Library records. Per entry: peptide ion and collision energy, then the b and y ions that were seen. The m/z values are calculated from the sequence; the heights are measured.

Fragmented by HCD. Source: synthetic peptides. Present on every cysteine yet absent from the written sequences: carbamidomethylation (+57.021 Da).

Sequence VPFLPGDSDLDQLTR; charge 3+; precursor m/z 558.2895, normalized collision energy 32
> 175.119 | 0.13 = y1
> 197.128 | 0.13 = b2
> 276.167 | 0.15 = y2
> 344.197 | 0.42 = b3
> 389.251 | 0.43 = y3
> 457.281 | 0.63 = b4
> 517.309 | 0.69 = y4
> 611.355 | 0.14 = b6
> 632.336 | 1.00 = y5
> 726.382 | 0.28 = b7
> 745.420 | 0.21 = y6
> 928.441 | 0.72 = b9

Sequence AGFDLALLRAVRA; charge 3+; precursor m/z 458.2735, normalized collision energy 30
> 129.066 | 0.08 = b2
> 173.116 | 0.07 = y3++
> 276.134 | 0.02 = b3
> 343.227 | 0.01 = y6++
> 391.161 | 0.02 = b4
> 399.769 | 0.10 = y7++
> 416.262 | 0.02 = y4
> 435.288 | 0.25 = y8++
> 491.830 | 0.56 = y9++
> 549.343 | 1.00 = y10++
> 622.877 | 0.46 = y11++
> 642.383 | 0.01 = b12++
> 651.388 | 0.77 = y12++

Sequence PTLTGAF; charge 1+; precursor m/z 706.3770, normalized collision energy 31
> 166.086 | 0.17 = y1
> 199.108 | 1.00 = b2
> 237.123 | 0.26 = y2
> 312.192 | 0.73 = b3
> 413.239 | 0.49 = b4
> 470.261 | 0.21 = b5
> 508.277 | 0.21 = y5
> 541.298 | 0.52 = b6

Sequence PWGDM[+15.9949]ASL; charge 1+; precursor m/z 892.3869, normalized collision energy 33
> 219.134 | 0.05 = y2
> 284.139 | 0.60 = b2
> 290.171 | 0.03 = y3
> 341.161 | 0.30 = b3
> 437.206 | 0.06 = y4
> 456.188 | 1.00 = b4
> 552.233 | 0.02 = y5
> 603.223 | 0.25 = b5
> 609.255 | 0.05 = y6
> 674.260 | 0.26 = b6
> 761.292 | 0.13 = b7
> 795.334 | 0.14 = y7

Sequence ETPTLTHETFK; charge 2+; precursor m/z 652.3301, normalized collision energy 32
> 147.113 | 0.12 = y1
> 231.098 | 0.09 = b2
> 294.181 | 0.13 = y2
> 381.693 | 0.04 = y6++
> 390.698 | 0.02 = b7++
> 395.229 | 0.12 = y3
> 438.235 | 0.04 = y7++
> 488.759 | 0.10 = y8++
> 524.271 | 0.12 = y4
> 537.285 | 1.00 = y9++
> 587.809 | 0.06 = y10++
> 643.330 | 0.14 = b6
> 661.330 | 0.20 = y5
> 762.378 | 0.39 = y6
> 780.389 | 0.05 = b7
> 875.462 | 0.27 = y7
> 909.431 | 0.04 = b8
> 976.510 | 0.24 = y8
> 1073.563 | 0.32 = y9

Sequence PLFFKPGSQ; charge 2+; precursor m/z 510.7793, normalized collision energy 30
> 147.076 | 0.28 = y1
> 211.144 | 0.70 = b2
> 234.108 | 0.15 = y2
> 291.130 | 0.02 = y3
> 358.213 | 0.14 = b3
> 388.183 | 0.98 = y4
> 405.711 | 0.02 = y7++
> 505.281 | 0.04 = b4
> 516.278 | 0.22 = y5
> 633.376 | 0.02 = b5
> 663.346 | 0.32 = y6
> 810.414 | 1.00 = y7
> 874.482 | 0.04 = b8
> 923.499 | 0.31 = y8

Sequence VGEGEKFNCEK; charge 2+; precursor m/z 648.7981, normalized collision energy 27
> 147.113 | 0.19 = y1
> 157.097 | 0.15 = b2
> 276.155 | 0.09 = y2
> 286.140 | 0.13 = b3
> 343.161 | 0.03 = b4
> 413.200 | 0.04 = y6++
> 436.186 | 0.10 = y3
> 472.204 | 0.09 = b5
> 506.232 | 0.40 = y8++
> 550.229 | 0.14 = y4
> 570.753 | 0.37 = y9++
> 575.745 | 0.04 = b10++
> 599.264 | 1.00 = y10++
> 600.299 | 0.06 = b6
> 697.297 | 0.35 = y5
> 747.367 | 0.09 = b7
> 825.392 | 0.28 = y6
> 861.410 | 0.08 = b8
> 954.435 | 0.07 = y7
> 1011.456 | 0.30 = y8
> 1021.441 | 0.05 = b9
> 1140.499 | 0.05 = y9
> 1150.483 | 0.19 = b10
> 1197.521 | 0.08 = y10

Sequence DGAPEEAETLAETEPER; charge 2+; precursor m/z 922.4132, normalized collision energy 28
> 173.056 | 0.05 = b2
> 175.119 | 0.02 = y1
> 244.093 | 0.06 = b3
> 341.146 | 0.01 = b4
> 401.214 | 0.21 = y3
> 470.188 | 0.02 = b5
> 530.257 | 0.08 = y4
> 599.231 | 0.05 = b6
> 631.305 | 0.13 = y5
> 670.268 | 0.05 = b7
> 752.344 | 0.03 = y13++
> 760.347 | 0.17 = y6
> 799.310 | 0.05 = b8
> 800.870 | 1.00 = y14++
> 831.384 | 0.35 = y7
> 836.389 | 0.04 = y15++
> 900.358 | 0.03 = b9
> 944.468 | 0.15 = y8
> 1013.442 | 0.03 = b10
> 1045.516 | 0.19 = y9
> 1084.479 | 0.02 = b11
> 1174.559 | 0.17 = y10
> 1245.596 | 0.16 = y11
> 1374.638 | 0.07 = y12
> 1503.681 | 0.02 = y13
> 1600.734 | 0.04 = y14

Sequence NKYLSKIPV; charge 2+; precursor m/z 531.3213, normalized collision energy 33
> 215.139 | 1.00 = y2
> 243.145 | 0.10 = b2
> 328.223 | 0.03 = y3
> 406.208 | 0.10 = b3
> 410.252 | 0.01 = y7++
> 519.293 | 0.07 = b4
> 543.350 | 0.02 = y5
> 656.434 | 0.02 = y6
> 734.420 | 0.06 = b6
> 819.497 | 0.04 = y7
> 847.504 | 0.14 = b7

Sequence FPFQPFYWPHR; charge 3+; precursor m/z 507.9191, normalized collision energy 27
> 175.119 | 0.07 = y1
> 205.119 | 0.18 = y3++
> 245.128 | 0.09 = b2
> 298.159 | 0.04 = y4++
> 312.178 | 0.06 = y2
> 379.690 | 0.02 = y5++
> 392.197 | 0.04 = b3
> 409.231 | 1.00 = y3
> 453.224 | 0.01 = y6++
> 501.751 | 0.13 = y7++
> 520.255 | 0.15 = b4
> 565.780 | 0.01 = y8++
> 595.310 | 0.25 = y4
> 617.308 | 0.10 = b5
> 639.314 | 0.02 = y9++
> 687.841 | 0.04 = y10++
> 758.373 | 0.17 = y5
> 764.377 | 0.17 = b6
> 905.442 | 0.02 = y6
> 927.440 | 0.25 = b7
> 1002.494 | 0.12 = y7
> 1113.519 | 0.02 = b8